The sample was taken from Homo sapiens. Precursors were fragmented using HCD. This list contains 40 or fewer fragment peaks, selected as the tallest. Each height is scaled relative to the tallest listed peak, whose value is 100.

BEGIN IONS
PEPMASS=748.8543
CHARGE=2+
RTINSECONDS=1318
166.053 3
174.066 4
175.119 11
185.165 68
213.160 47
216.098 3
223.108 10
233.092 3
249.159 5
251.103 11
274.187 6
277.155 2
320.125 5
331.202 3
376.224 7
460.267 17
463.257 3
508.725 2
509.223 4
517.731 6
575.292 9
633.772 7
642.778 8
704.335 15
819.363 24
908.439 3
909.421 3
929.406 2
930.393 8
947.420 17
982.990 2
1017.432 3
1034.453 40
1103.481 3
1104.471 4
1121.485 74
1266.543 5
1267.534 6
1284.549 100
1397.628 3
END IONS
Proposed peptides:
1) VIYSSQDEDWVR: 99%
Mods: none
Calculated mass: 1495.6943 Da
Precursor mass error: -0.2 ppm
Intensity explained: 95%
Backbone bonds with an ion: 11 of 11
Organism: Homo sapiens
Observed mass: 1495.694 Da
Stretches of unproven order: none
Matched peaks: 1284.55 is y10, 1121.49 is y9, 185.17 is a2, 213.16 is b2, 1034.45 is y8, 819.36 is y6, 947.42 is y7, 460.27 is y3, 704.34 is y5, 175.12 is y1, 251.10 is int(YS), 223.11 is int(YS-CO), 575.29 is y4, 642.78 is y10++, 930.39 is y7-NH3, 376.22 is b3, 633.77 is y10-H2O++, 274.19 is y2, 1267.53 is y10-NH3, 517.73 is y8++, 249.16 is int(IY-CO), 1266.54 is y10-H2O, 509.22 is y8-NH3++, 1103.48 is y9-H2O, 463.26 is b4, 216.10 is int(SQ), 1397.63 is y11, 1017.43 is y8-NH3, 233.09 is int(YS-H2O), 508.73 is y8-H2O++, 277.16 is int(IY), 929.41 is y7-H2O